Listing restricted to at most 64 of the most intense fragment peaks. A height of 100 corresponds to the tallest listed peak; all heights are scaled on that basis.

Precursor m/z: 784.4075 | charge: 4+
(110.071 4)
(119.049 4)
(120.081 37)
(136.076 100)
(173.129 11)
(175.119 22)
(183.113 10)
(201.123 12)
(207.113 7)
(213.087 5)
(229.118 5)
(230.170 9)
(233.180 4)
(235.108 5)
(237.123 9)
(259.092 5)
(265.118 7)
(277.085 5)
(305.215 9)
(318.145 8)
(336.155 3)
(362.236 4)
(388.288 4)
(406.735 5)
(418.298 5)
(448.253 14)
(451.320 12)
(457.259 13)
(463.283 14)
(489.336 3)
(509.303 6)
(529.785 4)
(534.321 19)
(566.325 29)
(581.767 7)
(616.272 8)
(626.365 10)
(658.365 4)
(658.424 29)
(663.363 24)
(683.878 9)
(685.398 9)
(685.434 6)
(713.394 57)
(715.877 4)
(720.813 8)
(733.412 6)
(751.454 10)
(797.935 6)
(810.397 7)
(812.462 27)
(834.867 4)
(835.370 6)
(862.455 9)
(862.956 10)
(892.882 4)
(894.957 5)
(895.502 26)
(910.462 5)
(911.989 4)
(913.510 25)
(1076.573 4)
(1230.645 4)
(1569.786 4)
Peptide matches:
#1 (tmtpro)-GFGFVTYATVEEVDAAM(ox)NARPHK(tmtpro) - confident
Modified residues: a TMTpro tag on the N-terminus, oxidation on M17 and a TMTpro tag on K23; Molecular formula: C128[13C]14H218N32[15N]4O41S; Neutral mass: 3133.601 Da
Fragment assignments: y1 at 451.320 | y3 at 685.434 | y9^2 at 658.365 | y10^2 at 715.877 | b1 at 362.236 | b2 at 509.303 | b3 at 566.325 | b4 at 713.394 | b5 at 812.462 | b6 at 913.510 | b7 at 1076.573 | y9-64^2 at 626.365 | y10-64^2 at 683.878 | b6-18 at 895.502 | b9-18 at 1230.645 | a4 at 685.398 | internal VT-28 at 173.129 | internal VT-18 at 183.113 | internal VT at 201.123 | internal YA-28 at 207.113 | internal VE at 229.118 | internal YA at 235.108 | internal TY-28 at 237.123 | internal EE at 259.092 | internal TY at 265.118 | internal TYA-18 at 318.145 | internal TYA at 336.155 | imm H at 110.071 | imm F at 120.081 | imm Y at 136.076 | whole tag at 305.215

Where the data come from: Taxonomy: Homo sapiens. The sample: strain: LNCaP; material: nuclear lysate. Proteins were subjected to digestion with trypsin. Run on Orbitrap Exploris 480, fragmented with HCD.